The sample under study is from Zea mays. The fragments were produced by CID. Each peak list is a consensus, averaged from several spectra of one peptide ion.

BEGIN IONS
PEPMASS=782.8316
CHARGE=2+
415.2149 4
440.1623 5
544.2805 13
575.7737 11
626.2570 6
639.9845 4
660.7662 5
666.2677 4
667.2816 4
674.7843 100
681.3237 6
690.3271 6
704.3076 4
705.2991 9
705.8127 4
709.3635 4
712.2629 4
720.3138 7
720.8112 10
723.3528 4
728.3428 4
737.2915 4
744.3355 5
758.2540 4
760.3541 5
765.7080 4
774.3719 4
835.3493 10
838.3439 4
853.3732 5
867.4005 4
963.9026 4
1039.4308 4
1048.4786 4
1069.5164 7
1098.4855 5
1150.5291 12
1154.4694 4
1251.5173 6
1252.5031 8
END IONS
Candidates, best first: {"ESPPDGFMC(cam)PGGWK": "secure, 99%"}
Modifications: carbamidomethylation on C9
Matched intensity: 49%
Bond coverage: 7 of 13
Stretches of unproven order: E1-S2, G6-F7, P10-K14
Fragment matches:
y5	544.28
y11 2+	626.26
y12-NH3 2+	666.27
y12 2+	674.78
y6	704.31
y7	835.35
y9	1039.43
y10	1154.47
y11	1251.52
y11 isotope	1252.50